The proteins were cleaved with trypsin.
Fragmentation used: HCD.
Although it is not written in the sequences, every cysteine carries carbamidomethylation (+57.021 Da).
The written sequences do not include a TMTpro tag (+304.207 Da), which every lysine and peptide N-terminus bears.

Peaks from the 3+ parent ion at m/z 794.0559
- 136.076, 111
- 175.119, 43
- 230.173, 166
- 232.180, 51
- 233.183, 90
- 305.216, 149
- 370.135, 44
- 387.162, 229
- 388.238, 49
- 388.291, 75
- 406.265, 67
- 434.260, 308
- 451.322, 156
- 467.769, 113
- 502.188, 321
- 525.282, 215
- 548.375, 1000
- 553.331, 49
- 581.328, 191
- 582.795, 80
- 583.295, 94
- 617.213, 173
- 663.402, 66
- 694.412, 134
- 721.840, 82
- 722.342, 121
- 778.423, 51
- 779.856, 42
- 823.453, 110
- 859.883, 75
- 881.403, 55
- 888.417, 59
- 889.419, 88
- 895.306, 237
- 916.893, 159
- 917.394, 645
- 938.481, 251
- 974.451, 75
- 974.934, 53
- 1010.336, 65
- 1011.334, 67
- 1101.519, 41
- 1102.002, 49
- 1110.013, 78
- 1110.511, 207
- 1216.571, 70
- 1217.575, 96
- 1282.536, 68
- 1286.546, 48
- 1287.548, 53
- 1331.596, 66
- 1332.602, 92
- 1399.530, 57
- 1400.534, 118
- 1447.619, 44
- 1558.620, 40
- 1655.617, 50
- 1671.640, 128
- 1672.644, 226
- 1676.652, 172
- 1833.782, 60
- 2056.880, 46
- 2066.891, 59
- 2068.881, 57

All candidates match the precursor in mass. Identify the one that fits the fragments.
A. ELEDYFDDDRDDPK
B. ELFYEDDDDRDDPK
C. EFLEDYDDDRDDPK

Choose C, EFLEDYDDDRDDPK. Matched b and y ions: 13 for A, 14 for B and 16 for C.

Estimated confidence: high
Explained peaks:
Y immonium	136.076
intact tag	305.216
DDR internal	387.162
a(1)	406.265
b(1)	434.260
y(1)	451.322
y(5) 2+	467.769
DDDR internal	502.188
y(6) 2+	525.282
y(2)	548.375
a(2)	553.331
b(2)	581.328
y(7) 2+	582.795
y(7) 2+ isotope	583.295
y(3)	663.402
b(3)	694.412
y(9) 2+	721.840
y(9) 2+ isotope	722.342
y(4)	778.423
b(4)	823.453
b(12) 2+	916.893
b(5)	938.481
b(7)	1216.571
b(7) isotope	1217.575
b(8)	1331.596
b(8) isotope	1332.602